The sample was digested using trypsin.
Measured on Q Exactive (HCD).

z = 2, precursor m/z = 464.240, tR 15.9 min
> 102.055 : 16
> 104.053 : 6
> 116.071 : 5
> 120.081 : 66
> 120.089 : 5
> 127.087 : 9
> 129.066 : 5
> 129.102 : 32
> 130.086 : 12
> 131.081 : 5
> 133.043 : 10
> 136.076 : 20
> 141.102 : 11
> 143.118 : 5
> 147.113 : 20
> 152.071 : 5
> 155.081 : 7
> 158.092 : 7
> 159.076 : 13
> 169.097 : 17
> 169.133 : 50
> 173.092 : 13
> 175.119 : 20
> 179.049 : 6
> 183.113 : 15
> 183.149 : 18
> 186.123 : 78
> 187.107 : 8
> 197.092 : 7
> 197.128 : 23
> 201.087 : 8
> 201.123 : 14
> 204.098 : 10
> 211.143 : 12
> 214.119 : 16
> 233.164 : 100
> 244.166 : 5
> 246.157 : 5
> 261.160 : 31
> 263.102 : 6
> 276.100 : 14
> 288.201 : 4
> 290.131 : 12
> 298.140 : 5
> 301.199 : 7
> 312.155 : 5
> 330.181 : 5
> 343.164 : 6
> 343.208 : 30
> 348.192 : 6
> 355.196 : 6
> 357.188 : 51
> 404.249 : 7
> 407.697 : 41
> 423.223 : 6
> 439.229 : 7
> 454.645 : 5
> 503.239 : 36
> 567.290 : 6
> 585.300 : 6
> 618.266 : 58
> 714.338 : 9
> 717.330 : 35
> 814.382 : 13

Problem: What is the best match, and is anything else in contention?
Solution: LPVDARPC[Carbamidomethyl]
Est. probability: 99%

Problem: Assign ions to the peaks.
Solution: 133.043 [C(cam) immonium], 179.049 [y1], 183.149 [a2], 211.143 [b2], 276.100 [y2], 312.155 [internal PVD], 407.697 [y7^2+], 503.239 [y4], 618.266 [y5], 717.330 [y6], 814.382 [y7]

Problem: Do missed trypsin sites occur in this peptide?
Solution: None were missed.

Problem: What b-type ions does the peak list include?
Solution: b2.